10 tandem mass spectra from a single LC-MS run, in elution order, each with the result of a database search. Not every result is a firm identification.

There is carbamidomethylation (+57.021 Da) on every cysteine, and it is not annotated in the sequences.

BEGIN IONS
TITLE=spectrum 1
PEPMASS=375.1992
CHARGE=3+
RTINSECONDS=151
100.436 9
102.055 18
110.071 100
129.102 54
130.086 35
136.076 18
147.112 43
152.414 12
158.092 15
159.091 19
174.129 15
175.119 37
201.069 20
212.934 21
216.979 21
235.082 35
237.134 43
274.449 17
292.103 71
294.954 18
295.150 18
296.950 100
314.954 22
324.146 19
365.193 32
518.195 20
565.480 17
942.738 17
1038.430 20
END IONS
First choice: unidentified

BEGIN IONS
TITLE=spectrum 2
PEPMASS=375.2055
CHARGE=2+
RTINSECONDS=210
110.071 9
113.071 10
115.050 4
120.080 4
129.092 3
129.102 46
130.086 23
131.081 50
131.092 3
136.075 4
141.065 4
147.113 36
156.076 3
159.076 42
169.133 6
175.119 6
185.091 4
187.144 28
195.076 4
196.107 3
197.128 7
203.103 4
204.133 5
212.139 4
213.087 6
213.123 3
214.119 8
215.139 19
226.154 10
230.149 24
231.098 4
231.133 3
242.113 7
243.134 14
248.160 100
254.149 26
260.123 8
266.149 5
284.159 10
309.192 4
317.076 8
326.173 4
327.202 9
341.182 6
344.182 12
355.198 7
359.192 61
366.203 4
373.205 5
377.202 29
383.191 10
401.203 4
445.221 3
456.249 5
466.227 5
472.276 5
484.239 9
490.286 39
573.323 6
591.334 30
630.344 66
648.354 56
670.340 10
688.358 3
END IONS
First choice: SATLETK
Est. probability: 0.80
Also possible: other 0.20
Fragment matches: 129.102 (y1-18); 130.086 (y1-17); 131.081 (a2); 141.065 (b2-18); 147.113 (y1); 159.076 (b2); 187.144 (int(TL-28)); 197.128 (int(TL-18)); 203.103 (int(ET-28)); 213.087 (int(ET-18)); 215.139 (int(TL)); 230.149 (y2-18); 231.098 (int(ET)); 231.133 (y2-17); 242.113 (b3-18); 243.134 (int(LE)); 248.160 (y2); 260.123 (b3); 326.173 (int(TLE-18)); 344.182 (int(TLE)); 355.198 (b4-18); 359.192 (y3-18); 366.203 (parent-18(2+)); 373.205 (b4); 377.202 (y3); 472.276 (y4-18); 484.239 (b5-18); 490.286 (y4); 573.323 (y5-18); 591.334 (y5)

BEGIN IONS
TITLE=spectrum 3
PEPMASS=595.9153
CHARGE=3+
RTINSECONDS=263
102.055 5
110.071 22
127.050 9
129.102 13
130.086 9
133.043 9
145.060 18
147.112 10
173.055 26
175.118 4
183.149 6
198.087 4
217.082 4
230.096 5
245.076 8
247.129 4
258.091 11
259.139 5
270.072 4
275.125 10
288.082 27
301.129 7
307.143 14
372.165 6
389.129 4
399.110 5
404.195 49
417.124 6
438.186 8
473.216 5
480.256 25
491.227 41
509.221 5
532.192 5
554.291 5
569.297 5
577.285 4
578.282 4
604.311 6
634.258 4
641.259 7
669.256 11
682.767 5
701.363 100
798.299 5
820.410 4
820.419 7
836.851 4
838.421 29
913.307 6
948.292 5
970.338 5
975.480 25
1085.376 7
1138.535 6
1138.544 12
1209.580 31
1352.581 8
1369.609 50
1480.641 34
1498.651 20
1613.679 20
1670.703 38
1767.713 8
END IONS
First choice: unidentified

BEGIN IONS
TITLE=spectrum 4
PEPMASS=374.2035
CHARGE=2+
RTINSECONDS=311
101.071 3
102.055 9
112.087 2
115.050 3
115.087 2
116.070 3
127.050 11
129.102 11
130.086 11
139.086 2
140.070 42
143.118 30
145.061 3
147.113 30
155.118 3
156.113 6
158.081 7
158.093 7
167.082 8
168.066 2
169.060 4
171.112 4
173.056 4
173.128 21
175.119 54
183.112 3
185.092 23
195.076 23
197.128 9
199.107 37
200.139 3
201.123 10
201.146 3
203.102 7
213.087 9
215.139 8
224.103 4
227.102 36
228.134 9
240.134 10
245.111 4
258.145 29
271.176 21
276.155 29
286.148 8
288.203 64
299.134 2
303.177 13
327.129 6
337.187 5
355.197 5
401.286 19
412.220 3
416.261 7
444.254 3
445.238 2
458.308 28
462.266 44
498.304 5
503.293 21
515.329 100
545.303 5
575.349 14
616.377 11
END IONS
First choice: TTELAGR
Est. probability: 0.40
Also possible: GDLSSIR 0.05; other 0.55
The evidence is split between these peptides.
Fragment matches, assuming the first: 102.055 (E immonium); 112.087 (R-17 immonium); 158.093 (y1-17); 175.119 (y1); 185.092 (b2-18); 203.102 (b2); 286.148 (y3-17); 303.177 (y3); 416.261 (y4); 545.303 (y5)

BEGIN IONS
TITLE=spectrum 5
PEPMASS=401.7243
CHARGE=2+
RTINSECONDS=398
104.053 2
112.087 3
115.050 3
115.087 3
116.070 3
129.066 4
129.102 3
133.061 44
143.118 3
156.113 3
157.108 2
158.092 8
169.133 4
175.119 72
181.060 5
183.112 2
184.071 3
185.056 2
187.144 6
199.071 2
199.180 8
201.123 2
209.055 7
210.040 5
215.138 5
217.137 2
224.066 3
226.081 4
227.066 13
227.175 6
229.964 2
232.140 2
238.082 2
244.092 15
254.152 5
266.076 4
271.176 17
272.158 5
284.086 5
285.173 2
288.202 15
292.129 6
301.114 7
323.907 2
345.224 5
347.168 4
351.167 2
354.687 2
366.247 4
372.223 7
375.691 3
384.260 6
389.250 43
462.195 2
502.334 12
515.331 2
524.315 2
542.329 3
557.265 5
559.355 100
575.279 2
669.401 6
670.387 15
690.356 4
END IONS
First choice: DQGITLR
Est. probability: 0.90
Elemental formula: C33H59N11O12; Calculated monoisotopic mass: 801.4345 Da; Residues whose order the peaks leave open: D1-Q2
Fragment matches: 112.087 (R-17 immonium); 157.108 (y1-18); 158.092 (y1-17); 175.119 (y1); 187.144 (int(IT-28)); 215.138 (int(IT)); 226.081 (b2-18); 227.066 (b2-17); 244.092 (b2); 254.152 (int(GIT-18)); 271.176 (y2-17); 272.158 (int(GIT)); 284.086 (b3-17); 288.202 (y2); 301.114 (b3); 372.223 (y3-17); 389.250 (y3); 502.334 (y4); 542.329 (y5-17); 559.355 (y5); 669.401 (y6-18); 670.387 (y6-17)

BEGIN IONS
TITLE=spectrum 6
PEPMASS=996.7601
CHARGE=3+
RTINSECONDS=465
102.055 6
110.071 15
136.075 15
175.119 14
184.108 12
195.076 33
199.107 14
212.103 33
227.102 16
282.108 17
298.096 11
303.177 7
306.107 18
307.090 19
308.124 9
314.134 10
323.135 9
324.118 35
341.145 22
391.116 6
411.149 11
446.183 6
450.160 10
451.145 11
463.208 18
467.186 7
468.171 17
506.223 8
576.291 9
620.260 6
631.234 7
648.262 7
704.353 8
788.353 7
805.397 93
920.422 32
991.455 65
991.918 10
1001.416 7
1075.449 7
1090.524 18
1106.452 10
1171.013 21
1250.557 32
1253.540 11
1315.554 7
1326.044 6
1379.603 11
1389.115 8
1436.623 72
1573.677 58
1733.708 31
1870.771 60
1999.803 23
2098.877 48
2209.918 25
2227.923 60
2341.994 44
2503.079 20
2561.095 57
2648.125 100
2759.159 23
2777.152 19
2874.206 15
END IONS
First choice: NPESGYIEVEHCHGECVADTQLCGAR
Est. probability: 0.99
Elemental formula: C121H186N38O45S3; Calculated monoisotopic mass: 2987.2596 Da; Residues whose order the peaks leave open: G5-Y6, G24-A25
Fragment matches: 102.055 (E immonium); 110.071 (H immonium); 136.075 (Y immonium); 175.119 (y1); 184.108 (a2); 195.076 (b2-17); 199.107 (int(PE-28)); 212.103 (b2); 227.102 (int(PE)); 298.096 (int(HC)); 303.177 (y3); 308.124 (int(SGY)); 314.134 (int(PES)); 323.135 (b3-18); 324.118 (b3-17); 341.145 (b3); 411.149 (b4-17); 446.183 (y4-17); 463.208 (y4); 467.186 (b5-18); 468.171 (b5-17); 576.291 (y5); 631.234 (b6-17); 648.262 (b6); 704.353 (y6); 805.397 (y7); 920.422 (y8); 991.455 (y9); 1090.524 (y10); 1171.013 (y20(2+)); 1250.557 (y11); 1315.554 (y23-18(2+)); 1379.603 (y12); 1436.623 (y13); 1573.677 (y14); 1733.708 (y15); 1870.771 (y16); 1999.803 (y17); 2098.877 (y18); 2209.918 (y19-18); 2227.923 (y19); 2561.095 (y22); 2648.125 (y23); 2759.159 (y24-18); 2777.152 (y24); 2874.206 (y25)

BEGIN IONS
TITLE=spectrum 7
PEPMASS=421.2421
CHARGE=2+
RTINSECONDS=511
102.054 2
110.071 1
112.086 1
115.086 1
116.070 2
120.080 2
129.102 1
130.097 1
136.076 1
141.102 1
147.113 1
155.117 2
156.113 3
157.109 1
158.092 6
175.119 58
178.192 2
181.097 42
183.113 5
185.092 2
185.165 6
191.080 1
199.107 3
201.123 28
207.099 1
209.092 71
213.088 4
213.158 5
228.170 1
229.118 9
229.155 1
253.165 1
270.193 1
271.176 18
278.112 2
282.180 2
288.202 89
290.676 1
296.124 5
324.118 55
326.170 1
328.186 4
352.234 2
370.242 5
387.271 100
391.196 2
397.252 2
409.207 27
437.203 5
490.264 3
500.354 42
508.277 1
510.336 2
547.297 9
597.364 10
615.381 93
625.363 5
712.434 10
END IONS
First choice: no peptide assigned

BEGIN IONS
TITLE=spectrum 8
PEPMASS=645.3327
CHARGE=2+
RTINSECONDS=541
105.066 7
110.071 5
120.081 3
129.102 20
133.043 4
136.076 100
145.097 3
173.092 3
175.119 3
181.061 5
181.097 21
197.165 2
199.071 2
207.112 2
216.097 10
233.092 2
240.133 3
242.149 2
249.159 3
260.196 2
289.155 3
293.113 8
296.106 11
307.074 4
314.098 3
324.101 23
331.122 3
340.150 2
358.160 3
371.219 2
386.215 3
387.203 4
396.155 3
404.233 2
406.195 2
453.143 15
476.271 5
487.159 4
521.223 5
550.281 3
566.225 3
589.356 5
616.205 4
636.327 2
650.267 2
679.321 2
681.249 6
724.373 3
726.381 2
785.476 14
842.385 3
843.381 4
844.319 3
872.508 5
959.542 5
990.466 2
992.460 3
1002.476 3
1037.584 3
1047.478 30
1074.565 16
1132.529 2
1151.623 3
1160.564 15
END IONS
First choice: SQDSSPVLSELK
Est. probability: 0.99
Elemental formula: C54H92N14O22; Calculated monoisotopic mass: 1288.6511 Da; Residues whose order the peaks leave open: S1-Q2, P6-V7, S9-E10, L11-K12
Fragment matches: 129.102 (y1-18); 199.071 (b2-17); 216.097 (b2); 260.196 (y2); 314.098 (b3-17); 331.122 (b3); 476.271 (y4); 589.356 (y5); 636.327 (parent-18(2+)); 785.476 (y7); 872.508 (y8); 959.542 (y9); 1074.565 (y10)

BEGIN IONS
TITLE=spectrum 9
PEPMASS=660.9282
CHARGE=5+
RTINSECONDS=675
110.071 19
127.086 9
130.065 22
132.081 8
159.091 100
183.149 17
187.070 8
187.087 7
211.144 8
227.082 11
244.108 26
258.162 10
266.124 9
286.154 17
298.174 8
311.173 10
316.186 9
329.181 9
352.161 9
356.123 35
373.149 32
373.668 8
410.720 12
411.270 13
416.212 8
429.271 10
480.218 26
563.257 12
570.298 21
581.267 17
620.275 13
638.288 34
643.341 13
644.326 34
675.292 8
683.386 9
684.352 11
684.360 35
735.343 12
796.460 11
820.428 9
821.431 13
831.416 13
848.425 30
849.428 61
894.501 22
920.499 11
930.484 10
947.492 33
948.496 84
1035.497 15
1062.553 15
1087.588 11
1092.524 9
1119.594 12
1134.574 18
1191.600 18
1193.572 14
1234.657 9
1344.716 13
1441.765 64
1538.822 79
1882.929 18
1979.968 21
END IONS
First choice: no peptide assigned

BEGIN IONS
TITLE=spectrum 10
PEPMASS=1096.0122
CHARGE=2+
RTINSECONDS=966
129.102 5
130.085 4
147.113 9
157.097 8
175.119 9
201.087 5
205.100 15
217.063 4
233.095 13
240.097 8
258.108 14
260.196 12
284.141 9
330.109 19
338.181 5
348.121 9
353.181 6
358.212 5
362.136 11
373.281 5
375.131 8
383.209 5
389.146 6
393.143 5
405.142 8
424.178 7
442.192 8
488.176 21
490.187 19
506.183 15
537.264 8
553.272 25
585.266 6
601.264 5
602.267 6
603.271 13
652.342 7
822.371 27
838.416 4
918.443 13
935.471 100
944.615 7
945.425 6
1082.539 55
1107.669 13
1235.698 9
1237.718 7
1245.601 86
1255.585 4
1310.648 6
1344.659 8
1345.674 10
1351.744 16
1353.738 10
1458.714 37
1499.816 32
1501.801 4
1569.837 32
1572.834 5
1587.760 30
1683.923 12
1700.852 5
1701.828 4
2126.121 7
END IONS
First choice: unknown

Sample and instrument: The data also served to build spectral libraries for DIA and PRM assays of SARS-CoV-2 proteins. Digest: trypsin. Instrument = Orbitrap Fusion Lumos.